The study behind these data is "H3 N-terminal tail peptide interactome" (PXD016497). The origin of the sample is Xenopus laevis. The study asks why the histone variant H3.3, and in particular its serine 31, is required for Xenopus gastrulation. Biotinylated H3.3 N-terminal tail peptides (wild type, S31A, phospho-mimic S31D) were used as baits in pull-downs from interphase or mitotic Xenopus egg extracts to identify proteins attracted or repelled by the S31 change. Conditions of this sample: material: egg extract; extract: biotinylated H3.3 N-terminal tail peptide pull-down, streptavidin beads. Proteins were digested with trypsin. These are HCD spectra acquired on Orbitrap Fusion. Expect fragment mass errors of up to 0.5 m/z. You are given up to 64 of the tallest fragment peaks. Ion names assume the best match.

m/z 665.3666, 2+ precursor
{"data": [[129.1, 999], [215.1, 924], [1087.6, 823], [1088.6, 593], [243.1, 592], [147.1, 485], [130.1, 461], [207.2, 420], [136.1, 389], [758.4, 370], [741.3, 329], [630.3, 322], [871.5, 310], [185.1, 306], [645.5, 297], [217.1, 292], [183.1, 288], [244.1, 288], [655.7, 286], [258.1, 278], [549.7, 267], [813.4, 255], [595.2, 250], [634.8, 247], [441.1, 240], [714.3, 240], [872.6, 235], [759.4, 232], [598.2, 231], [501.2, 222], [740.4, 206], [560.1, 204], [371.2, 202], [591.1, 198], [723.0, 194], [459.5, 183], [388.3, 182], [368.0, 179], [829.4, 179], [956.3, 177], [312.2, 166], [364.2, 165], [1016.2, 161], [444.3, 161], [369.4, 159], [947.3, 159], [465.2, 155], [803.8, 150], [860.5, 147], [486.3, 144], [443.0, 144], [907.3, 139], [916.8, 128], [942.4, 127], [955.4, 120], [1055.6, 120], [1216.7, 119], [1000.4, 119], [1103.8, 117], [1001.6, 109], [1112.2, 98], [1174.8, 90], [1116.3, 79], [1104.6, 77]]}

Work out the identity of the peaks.
y1-H2O (129.1), a2 (215.1), y9 (1087.6), y9 isotope (1088.6), b2 (243.1), y1 (147.1), y6 (758.4), y5 (630.3), y7 (871.5), b4-H2O (441.1), y6 isotope (759.4), y6-H2O (740.4), y3-NH3 (371.2), y3 (388.3), b7 (829.4), b3-H2O (312.2), b8 (942.4), y10 (1216.7)

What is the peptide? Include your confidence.
LESELQELQLK (confident)

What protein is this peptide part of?
Epidermal growth factor receptor substrate 15 isoform X1 (eps15.S, A0A8J0V6Y6), residues 446 to 456.